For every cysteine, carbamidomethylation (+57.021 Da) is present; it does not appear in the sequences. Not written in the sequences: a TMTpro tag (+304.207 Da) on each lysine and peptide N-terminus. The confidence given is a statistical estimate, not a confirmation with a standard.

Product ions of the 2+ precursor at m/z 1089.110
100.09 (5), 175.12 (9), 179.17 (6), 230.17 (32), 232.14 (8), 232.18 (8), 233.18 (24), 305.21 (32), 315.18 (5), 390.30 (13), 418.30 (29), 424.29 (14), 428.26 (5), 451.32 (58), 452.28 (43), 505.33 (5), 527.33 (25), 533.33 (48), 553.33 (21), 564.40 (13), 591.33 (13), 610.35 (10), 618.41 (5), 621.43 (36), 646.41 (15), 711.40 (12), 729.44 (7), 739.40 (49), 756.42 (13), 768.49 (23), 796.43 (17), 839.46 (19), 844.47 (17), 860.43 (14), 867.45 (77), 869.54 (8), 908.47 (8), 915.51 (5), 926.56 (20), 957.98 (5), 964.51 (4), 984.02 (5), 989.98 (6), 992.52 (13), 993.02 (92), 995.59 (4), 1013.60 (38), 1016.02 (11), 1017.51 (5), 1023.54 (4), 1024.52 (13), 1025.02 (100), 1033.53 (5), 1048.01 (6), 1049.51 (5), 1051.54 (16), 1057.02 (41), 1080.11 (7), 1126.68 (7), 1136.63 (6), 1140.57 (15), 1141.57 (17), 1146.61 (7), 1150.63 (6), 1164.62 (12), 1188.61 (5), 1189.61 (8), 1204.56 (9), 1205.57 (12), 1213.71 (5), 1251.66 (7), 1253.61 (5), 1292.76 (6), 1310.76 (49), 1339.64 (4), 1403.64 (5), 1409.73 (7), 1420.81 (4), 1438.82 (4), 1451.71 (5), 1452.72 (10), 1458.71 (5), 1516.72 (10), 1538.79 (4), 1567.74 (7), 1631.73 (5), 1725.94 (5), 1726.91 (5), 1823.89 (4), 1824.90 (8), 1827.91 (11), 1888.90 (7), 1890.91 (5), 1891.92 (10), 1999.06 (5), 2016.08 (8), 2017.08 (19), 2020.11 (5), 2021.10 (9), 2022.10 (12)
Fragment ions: y1 451.32, y2 564.40, y3 621.43, y4 768.49, y5 869.54, y6 926.56, y7 1013.60, y8 1126.68, y9 1213.71, y10 1310.76, y11 1438.82, y14 1725.94, b1 452.28, b2 553.33, b3 610.35, b4 739.40, b5 867.45, b6 964.51, b7 1051.54, b8 1164.62, b9 1251.66, b11 1409.73, b14 1726.91, y7-H2O 995.59, y10-H2O 1292.76, y11-H2O 1420.81, y11-NH3^2 711.40, b7-H2O 1033.53, b8-H2O 1146.61, b12-H2O 1538.79, a1 424.29, a5 839.46, a7 1023.54, a8 1136.63, precursor-H2O^2 1080.11, cleaved tag 305.21
Top hit: FTGEQPSISGTFGLK (0.99)
PTMs: only the fixed ones
Elemental formula: C87[13C]14H159N19[15N]4O29
Cleavages seen: 14 of 14
Source protein: Zinc finger protein 512B (ZNF512B, Q96KM6)
Protein positions: 430-444
Protein's organism: Homo sapiens

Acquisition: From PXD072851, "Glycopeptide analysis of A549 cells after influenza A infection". Experimental condition: organism: Homo sapiens; influenza A virus; strain: A549; material: cells; fraction: F14. The protease here was trypsin. Fragmentation technique: HCD.